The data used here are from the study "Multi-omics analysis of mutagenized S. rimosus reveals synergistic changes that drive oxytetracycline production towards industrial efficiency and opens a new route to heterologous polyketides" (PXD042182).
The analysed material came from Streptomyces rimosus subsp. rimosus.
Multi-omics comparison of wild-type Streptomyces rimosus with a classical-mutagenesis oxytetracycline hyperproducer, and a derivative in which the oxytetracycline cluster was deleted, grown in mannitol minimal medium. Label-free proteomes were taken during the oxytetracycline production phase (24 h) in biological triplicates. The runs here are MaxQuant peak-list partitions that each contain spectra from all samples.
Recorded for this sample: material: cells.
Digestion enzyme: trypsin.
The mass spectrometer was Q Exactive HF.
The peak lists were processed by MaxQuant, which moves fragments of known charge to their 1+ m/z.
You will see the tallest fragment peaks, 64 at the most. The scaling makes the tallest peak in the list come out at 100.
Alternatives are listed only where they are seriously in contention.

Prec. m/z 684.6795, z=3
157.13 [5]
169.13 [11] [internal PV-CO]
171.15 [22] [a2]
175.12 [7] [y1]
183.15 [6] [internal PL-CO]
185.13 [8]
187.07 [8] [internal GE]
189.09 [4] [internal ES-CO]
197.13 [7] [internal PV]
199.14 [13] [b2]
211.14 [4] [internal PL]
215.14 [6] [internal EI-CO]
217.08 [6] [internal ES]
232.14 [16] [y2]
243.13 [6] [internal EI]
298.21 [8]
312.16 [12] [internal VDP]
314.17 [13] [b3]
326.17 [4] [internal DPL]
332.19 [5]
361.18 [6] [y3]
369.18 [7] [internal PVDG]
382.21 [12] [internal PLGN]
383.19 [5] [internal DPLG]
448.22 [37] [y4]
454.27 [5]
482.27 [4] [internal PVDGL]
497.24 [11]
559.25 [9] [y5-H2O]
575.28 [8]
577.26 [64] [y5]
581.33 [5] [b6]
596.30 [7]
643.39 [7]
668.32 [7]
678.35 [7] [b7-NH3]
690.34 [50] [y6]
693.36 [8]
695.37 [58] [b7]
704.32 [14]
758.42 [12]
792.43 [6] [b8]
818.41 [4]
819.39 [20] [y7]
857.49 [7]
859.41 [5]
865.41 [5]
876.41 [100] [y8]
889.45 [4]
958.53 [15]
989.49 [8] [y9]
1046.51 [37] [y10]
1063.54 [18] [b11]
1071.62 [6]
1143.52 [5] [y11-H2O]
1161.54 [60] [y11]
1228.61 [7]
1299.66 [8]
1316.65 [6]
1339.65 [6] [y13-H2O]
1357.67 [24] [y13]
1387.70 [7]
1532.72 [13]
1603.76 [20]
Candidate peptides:
- VVDPLGNPVDGLGEIESEGR, probability 0.99
PTMs: none | Molecular formula: C87H142N24O33 | Monoisotopic mass: 2051.0171 Da | Matched intensity: 77% | Bonds covered: 16 of 19 | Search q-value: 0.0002 | Taxon: Streptomyces rimosus | Order not shown by the fragments: P4-G6